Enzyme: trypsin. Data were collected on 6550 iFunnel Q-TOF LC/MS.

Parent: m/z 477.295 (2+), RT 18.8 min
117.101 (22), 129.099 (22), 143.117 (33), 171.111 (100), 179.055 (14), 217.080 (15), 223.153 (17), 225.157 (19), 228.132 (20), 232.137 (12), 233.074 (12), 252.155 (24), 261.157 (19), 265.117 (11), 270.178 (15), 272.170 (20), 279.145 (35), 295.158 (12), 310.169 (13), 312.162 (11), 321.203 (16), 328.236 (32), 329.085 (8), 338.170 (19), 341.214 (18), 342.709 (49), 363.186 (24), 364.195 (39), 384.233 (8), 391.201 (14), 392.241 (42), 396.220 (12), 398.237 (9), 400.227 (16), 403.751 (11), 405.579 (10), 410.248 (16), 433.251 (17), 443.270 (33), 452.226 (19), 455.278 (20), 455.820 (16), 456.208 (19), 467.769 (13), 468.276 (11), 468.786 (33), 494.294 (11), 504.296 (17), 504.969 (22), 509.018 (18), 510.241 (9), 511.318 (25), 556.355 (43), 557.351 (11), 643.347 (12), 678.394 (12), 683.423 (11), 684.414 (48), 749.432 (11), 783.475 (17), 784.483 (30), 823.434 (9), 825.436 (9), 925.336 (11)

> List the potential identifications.
AVVQLK[+43.0058]PR [90%]

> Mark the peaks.
171.111,b2
342.709,y5²⁺
684.414,y5
556.355,y4
392.241,y6²⁺
443.270,y3
468.786,p-NH3²⁺
143.117,a2
511.318,b5
272.170,y2
341.214,int(VQL)
783.475,y6
270.178,b3
494.294,b5-NH3
398.237,b4

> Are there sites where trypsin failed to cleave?
None were missed.

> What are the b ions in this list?
b2, b3, b4 and b5.

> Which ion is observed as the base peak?
The signal at m/z 171.111 corresponds to b2, namely the first 2 residues (AV), charge 1+.

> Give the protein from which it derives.
Plectin (PLEC, Q15149), residues 927 to 934.